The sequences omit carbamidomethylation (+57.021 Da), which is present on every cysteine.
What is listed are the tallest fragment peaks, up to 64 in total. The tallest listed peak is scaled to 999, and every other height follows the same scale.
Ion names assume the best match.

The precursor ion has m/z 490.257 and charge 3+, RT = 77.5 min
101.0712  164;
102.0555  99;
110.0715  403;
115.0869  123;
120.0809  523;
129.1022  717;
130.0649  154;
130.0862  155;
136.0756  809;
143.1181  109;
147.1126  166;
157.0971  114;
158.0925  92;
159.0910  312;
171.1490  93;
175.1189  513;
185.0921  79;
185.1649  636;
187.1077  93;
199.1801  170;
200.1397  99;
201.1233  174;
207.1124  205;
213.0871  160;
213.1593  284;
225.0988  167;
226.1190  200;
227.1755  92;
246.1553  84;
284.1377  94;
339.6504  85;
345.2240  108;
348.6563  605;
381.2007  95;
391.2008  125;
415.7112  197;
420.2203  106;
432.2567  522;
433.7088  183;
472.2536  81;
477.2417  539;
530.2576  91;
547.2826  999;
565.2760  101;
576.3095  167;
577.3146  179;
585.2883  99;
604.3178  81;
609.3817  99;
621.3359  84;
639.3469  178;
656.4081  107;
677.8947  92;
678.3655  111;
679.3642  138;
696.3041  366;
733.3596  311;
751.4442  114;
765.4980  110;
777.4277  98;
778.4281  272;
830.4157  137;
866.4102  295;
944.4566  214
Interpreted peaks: 547.2826 (y5), 185.1649 (a2), 432.2567 (y4), 175.1189 (y1), 159.0910 (W immonium), 733.3596 (y6), 213.1593 (b2), 944.4566 (y9), 415.7112 (y7^2), 639.3469 (b7), 101.0712 (Q immonium), 830.4157 (y7), 345.2240 (y3), 585.2883 (y11^2), 158.0925 (y1-NH3), 530.2576 (y5-NH3), 246.1553 (y2), 621.3359 (b7-H2O)
First choice: VLSPQGGPWDSVAR (confidence 0.99)
Modified residues: none | Monoisotopic mass: 1467.7470 Da | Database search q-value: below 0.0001 | Precursor neutral mass: 1467.749 Da

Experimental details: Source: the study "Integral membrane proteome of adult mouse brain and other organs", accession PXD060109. The biological material was derived from Mus musculus. Sample details: genotype: wild type; material: lung; extract: integral membrane fraction (carbonate-extracted); time: adult. Proteins were proteolysed with trypsin.